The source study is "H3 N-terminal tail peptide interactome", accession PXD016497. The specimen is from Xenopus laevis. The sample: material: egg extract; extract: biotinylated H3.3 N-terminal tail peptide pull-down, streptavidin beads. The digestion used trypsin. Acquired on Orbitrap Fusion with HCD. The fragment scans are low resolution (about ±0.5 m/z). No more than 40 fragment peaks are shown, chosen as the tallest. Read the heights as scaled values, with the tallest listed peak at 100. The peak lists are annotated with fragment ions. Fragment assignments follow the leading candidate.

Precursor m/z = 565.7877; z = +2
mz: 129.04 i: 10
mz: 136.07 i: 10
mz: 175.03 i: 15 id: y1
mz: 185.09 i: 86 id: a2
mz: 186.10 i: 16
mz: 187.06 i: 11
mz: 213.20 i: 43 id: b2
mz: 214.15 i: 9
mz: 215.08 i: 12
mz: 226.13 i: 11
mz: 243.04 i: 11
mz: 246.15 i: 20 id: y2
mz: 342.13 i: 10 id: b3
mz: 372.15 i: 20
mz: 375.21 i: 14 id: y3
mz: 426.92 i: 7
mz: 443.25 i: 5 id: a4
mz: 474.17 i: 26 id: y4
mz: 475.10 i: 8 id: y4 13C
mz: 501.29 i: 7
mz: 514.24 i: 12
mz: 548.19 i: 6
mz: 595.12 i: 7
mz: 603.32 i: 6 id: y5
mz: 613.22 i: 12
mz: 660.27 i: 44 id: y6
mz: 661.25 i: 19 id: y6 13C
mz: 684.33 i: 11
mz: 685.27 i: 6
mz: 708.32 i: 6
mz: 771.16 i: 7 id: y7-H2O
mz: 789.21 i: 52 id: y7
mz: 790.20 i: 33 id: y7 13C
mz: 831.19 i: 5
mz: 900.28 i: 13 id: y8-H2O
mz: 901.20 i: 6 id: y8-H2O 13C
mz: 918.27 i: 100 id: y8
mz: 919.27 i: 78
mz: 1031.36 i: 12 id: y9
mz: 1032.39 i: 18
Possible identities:
* VLEEGEVEAR | almost certain
PTMs: none | Formula: C47H79N13O19 | Monoisotopic mass: 1129.5615 Da | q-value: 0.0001 | Measured neutral mass: 1129.561 Da